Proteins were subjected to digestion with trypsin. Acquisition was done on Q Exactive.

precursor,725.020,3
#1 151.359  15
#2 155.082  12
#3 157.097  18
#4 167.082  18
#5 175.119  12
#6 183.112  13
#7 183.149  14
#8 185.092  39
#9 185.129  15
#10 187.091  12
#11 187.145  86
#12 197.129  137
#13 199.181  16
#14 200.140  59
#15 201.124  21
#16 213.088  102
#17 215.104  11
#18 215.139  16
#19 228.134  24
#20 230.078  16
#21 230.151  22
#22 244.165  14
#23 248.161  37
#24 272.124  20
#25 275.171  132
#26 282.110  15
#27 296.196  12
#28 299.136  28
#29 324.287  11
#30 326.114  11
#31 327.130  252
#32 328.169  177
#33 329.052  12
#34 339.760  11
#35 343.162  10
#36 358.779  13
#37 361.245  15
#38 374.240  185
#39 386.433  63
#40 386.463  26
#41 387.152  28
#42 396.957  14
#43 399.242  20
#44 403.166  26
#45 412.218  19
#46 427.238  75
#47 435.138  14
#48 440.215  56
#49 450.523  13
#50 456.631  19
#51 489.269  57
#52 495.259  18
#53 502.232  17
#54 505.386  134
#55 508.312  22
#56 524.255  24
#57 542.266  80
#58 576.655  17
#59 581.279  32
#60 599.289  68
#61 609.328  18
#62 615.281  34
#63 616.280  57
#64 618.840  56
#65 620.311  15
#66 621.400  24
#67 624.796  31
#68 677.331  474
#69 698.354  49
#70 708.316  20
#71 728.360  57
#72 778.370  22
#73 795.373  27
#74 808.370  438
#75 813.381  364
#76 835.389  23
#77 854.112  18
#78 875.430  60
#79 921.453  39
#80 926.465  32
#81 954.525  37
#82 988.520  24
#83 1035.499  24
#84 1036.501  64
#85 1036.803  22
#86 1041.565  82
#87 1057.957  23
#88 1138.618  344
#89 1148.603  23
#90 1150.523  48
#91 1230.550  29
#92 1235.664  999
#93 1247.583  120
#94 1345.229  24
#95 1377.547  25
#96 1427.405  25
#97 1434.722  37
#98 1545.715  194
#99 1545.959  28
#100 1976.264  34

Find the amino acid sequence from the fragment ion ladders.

The precursor appears at m/z 725.020 with charge 3+; its neutral mass is 2172.038 Da.

From the C-terminus, the y series, with water plus one proton (19.018) as its origin:
y? 275.171: +256.153 = perhaps K + Q (order unknown)
y? 374.240: +99.069 = V
y? 489.269: +115.029 = D
y? 620.311: +131.042 = M
y? 677.331: +57.020 = G
y? 808.370: +131.039 = M
y? 921.453: +113.083 = L/I
y? 1035.499: +114.046 = N
y? 1150.523: +115.024 = D
y? 1247.583: +97.060 = P
Delta mass, final y ion to intact peptide (MH+): 925.46 = a stretch of undetermined residues

From a start of one proton (1.007), the b ions read from the N-terminal end:
b2 197.129: +196.122 = perhaps P + V (order unknown)
b3 328.169: +131.040 = M
b4 427.238: +99.069 = V
b5 542.266: +115.028 = D
b6 599.289: +57.023 = G
b7 698.354: +99.065 = V
b8 813.381: +115.027 = D
b9 926.465: +113.084 = L/I

That gives (196.122 Da)MVDGVDLPDNLMGMDV(256.153 Da); these steps do not settle the rest. Each L may be isoleucine.

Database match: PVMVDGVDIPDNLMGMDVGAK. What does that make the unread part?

PV accounts for the 196.122 gap (calc. 196.121).
GAK accounts for the 256.153 gap (calc. 256.154).
The whole peptide comes to 2172.026 Da, against 2172.038 measured.

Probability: 99%
Peak annotations: y3 at 275.17, y4 at 374.24, y5 at 489.27, y6 at 620.31, y7 at 677.33, y8 at 808.37, y9 at 921.45, y10 at 1035.50, y11 at 1150.52, y12 at 1247.58, b2 at 197.13, b3 at 328.17, b4 at 427.24, b5 at 542.27, b6 at 599.29, b7 at 698.35, b8 at 813.38, b9 at 926.47, y2-H2O at 200.14, y2-NH3 at 201.12, y12-NH3 at 1230.55, y12-H2O²⁺ at 615.28, b5-H2O at 524.26, b6-H2O at 581.28, b8-H2O at 795.37, a4 at 399.24, internal GV at 157.10, internal PD-CO at 185.09, internal PD at 213.09, internal VD at 215.10, internal NL at 228.13, internal DN at 230.08, internal VDG at 272.12, internal PDN at 327.13, internal DNL at 343.16, internal DGVD at 387.15, internal MVDG at 403.17, internal MGMD at 435.14, internal IPDN at 440.22